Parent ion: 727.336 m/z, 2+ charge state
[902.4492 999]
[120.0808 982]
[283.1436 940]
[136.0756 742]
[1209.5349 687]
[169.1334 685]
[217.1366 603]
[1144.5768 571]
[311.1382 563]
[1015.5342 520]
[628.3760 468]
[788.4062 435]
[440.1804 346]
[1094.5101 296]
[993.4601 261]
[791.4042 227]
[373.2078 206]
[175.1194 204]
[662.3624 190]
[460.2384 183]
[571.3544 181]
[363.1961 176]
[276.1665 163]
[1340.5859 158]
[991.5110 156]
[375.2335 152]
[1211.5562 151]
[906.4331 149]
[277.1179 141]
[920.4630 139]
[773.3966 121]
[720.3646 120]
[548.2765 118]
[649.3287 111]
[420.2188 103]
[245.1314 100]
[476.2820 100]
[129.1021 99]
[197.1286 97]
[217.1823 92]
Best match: IMDTSDEWITSR (99%)
Modifications: none
Chemical formula: C61H96N16O23S
Calculated mass: 1452.6555 Da
Matched intensity: 26%
Bond coverage: 10 of 11
Stretches of unproven order: T10-S11
Marked peaks: 175.1194 [y1]; 217.1366 [a2]; 245.1314 [b2]; 363.1961 [y3]; 476.2820 [y4]; 662.3624 [y5]; 773.3966 [y6-H2O]; 791.4042 [y6]; 906.4331 [y7]; 993.4601 [y8]; 1094.5101 [y9]; 1209.5349 [y10]; 1340.5859 [y11]

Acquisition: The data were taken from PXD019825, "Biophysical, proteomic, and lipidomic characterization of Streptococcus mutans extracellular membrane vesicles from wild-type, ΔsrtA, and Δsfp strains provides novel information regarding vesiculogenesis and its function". Sample species: Streptococcus mutans serotype C. Recorded for this sample: material: cytoplasmic membrane; medium: Terleckyj defined medium; genotype: srtA deletion. The protease used was trypsin. The instrument in this experiment was Q Exactive HF.